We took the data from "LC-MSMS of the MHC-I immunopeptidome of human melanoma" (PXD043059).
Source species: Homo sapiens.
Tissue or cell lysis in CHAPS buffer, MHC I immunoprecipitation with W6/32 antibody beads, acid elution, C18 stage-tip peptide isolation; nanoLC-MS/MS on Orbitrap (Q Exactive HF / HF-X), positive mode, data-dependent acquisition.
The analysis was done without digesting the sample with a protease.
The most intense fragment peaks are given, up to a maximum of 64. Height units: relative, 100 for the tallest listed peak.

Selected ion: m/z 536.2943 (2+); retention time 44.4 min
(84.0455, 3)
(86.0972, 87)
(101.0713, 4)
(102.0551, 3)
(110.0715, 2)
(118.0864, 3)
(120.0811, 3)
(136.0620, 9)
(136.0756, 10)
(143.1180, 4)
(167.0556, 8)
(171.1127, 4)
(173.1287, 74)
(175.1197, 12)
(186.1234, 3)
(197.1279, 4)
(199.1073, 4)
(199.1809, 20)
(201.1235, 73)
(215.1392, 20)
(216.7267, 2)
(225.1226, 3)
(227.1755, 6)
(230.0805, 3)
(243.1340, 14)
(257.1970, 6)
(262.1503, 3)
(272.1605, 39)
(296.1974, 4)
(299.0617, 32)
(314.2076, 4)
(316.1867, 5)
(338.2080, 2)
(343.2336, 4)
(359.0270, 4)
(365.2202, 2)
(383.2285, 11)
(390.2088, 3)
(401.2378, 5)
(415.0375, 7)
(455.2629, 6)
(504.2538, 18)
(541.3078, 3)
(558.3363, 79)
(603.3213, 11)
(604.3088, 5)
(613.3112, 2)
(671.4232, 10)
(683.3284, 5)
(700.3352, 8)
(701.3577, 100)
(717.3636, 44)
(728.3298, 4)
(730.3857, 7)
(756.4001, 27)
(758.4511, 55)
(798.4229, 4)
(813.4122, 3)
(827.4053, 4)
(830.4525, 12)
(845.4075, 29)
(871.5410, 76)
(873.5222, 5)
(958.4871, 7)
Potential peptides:
  SIAVPGTSSPR, 90%
Modified residues: none; Chemical formula: C45H78N14O16; Theoretical neutral mass: 1070.5720 Da; Order not fixed by the main ion series: S1-I2, G6-P10
Peak annotations:
imm(L/I): 86.0972
a2: 173.1287
y1: 175.1197
b2: 201.1235
b3: 272.1605
y6: 604.3088
y7: 701.3577
Likely also present: TVISLPAKSR (2+), giving y2 262.1503, b3 314.2076, b4 401.2378, y5 558.3363, y6 671.4232, y7 758.4511, y8 871.5410